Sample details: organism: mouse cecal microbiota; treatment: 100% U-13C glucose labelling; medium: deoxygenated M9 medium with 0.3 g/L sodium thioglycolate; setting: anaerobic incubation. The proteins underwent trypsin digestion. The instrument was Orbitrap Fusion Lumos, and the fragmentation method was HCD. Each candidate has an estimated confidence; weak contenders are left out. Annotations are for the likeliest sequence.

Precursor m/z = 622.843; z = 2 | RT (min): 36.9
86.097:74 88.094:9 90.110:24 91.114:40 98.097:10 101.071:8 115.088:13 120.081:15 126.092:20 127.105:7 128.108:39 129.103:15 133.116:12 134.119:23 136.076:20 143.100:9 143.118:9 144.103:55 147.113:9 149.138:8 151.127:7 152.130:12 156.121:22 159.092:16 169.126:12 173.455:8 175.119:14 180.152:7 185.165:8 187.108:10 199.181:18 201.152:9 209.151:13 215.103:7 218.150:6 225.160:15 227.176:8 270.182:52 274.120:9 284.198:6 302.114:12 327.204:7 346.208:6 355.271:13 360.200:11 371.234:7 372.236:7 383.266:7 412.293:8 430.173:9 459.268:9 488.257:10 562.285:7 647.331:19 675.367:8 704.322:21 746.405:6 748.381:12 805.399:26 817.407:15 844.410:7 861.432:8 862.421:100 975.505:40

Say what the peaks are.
{"y1 +R": 175.119, "y3 +GQ": 360.200, "y4 +V": 459.268, "y6 +GM": 647.331, "y7 +T": 748.381, "y8 +G": 805.399, "y9 +G": 862.421, "y10 +L": 975.505, "y10^2+": 488.257, "b3 +VGI": 270.182, "b4 +L": 383.266, "y9-18": 844.410, "a2": 129.103, "a4": 355.271, "int GIL": 284.198, "immonium L/I": 86.097, "immonium Q": 101.071}

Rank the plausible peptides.
VGILGGTGMVGQR
Certainty: almost certain, 99%
Competing matches: none in contention

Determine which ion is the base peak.
The ion y9 gives the peak at m/z 862.421; it corresponds to the last 9 residues (GGTGMVGQR), charge 1+.

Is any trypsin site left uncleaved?
None were missed.